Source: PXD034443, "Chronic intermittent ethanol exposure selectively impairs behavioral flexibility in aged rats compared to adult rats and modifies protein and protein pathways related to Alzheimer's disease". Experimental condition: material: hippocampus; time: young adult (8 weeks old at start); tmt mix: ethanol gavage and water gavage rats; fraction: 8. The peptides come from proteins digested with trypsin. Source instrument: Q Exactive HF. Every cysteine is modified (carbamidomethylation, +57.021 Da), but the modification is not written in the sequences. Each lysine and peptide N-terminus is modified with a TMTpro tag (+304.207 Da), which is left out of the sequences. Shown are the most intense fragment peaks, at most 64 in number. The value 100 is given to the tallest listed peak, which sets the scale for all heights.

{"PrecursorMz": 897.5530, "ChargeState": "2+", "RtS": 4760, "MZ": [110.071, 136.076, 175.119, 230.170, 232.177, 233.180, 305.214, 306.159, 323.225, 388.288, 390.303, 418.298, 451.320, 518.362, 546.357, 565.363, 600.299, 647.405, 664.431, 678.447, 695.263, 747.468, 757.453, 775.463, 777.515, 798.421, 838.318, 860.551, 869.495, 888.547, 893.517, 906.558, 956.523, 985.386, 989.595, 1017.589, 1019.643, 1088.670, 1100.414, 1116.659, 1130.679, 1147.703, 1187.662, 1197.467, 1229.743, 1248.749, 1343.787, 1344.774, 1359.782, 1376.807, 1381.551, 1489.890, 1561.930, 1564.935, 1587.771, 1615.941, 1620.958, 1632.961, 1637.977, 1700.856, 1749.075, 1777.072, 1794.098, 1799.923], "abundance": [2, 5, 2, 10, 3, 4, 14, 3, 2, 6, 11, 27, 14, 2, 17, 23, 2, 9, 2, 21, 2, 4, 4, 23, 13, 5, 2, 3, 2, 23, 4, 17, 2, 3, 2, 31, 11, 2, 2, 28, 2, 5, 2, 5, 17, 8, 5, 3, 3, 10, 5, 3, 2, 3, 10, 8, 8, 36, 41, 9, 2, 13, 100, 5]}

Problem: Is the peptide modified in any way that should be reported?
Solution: No modifications to list.

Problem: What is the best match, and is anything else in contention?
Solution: {"IQTQIEVINK": 0.99}

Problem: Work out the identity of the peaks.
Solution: tag ion 305.214; a1 390.303; b1 418.298; y1 451.320; a2 518.362; b2 546.357; y2 565.363; b3 647.405; y3 678.447; a4 747.468; b4-H2O 757.453; b4 775.463; y4 777.515; a5 860.551; b5 888.547; y5 906.558; a6 989.595; b6 1017.589; y6 1019.643; a7 1088.670; b7 1116.659; y7-NH3 1130.679; y7 1147.703; b8 1229.743; y8 1248.749; b9 1343.787; y9-NH3 1359.782; y9 1376.807; p 1794.098

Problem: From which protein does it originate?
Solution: Isoform XA of Plasma membrane calcium-transporting ATPase 4 (Atp2b4, Q64542-2), residues 1100 to 1109.

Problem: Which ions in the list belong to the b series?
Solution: b1, b2, b3, b4, b5, b6, b7, b8 and b9.